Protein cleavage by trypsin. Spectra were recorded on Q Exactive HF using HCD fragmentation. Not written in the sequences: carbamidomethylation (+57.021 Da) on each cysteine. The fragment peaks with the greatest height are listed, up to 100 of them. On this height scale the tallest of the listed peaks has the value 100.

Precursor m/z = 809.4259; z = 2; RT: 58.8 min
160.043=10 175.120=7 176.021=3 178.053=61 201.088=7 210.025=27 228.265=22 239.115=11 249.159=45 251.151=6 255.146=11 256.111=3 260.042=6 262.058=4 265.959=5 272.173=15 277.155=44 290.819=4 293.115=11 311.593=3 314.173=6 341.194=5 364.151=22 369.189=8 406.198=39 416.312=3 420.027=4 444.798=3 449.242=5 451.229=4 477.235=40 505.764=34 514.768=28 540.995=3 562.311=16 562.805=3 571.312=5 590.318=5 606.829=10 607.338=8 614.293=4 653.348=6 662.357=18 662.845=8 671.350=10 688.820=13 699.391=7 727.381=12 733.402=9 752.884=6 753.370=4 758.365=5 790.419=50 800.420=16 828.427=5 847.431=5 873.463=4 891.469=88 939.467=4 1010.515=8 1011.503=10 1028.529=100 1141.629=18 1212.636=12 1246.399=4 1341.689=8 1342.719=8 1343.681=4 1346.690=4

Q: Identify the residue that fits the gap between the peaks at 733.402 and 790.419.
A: Difference 57.017, in line with glycine (G) (residue mass 57.021).

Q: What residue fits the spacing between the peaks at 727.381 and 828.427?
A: Gap of 101.046 observed, consistent with residue mass 101.048 for threonine (T).

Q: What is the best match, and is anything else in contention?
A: IYEAIHTGAYINPR - 99%

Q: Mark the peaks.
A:
175.12 → y(1)
272.17 → y(2)
662.36 → y(5)
733.40 → y(6)
790.42 → y(7)
891.47 → y(8)
1028.53 → y(9)
514.77 → y(9)(2+)
571.31 → y(10)(2+)
1212.64 → y(11)
606.83 → y(11)(2+)
1341.69 → y(12)
671.35 → y(12)(2+)
752.88 → y(13)(2+)
277.16 → b(2)
406.20 → b(3)
477.24 → b(4)
590.32 → b(5)
727.38 → b(6)
828.43 → b(7)
1346.69 → b(12)
255.15 → y(2)-17
369.19 → y(3)-17
873.46 → y(8)-18
1010.52 → y(9)-18
1011.50 → y(9)-17
505.76 → y(9)-18(2+)
562.31 → y(10)-18(2+)
562.81 → y(10)-17(2+)
662.85 → y(12)-17(2+)
249.16 → a(2)
449.24 → a(4)
800.42 → p-18(2+)
201.09 → internal-EA
239.12 → internal-HT
251.15 → internal-IH
293.12 → internal-YE
314.17 → internal-EAI
364.15 → internal-YEA
451.23 → internal-EAIH

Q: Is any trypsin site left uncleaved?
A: No site was missed.

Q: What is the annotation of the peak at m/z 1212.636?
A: The m/z 1212.636 peak is y(11), meaning the last 11 residues (AIHTGAYINPR), charge 1+.

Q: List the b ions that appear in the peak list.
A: b2, b3, b4, b5, b6, b7 and b12.

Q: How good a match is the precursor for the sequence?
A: From the calculated m/z, 809.4228, an error of +3.8 ppm follows.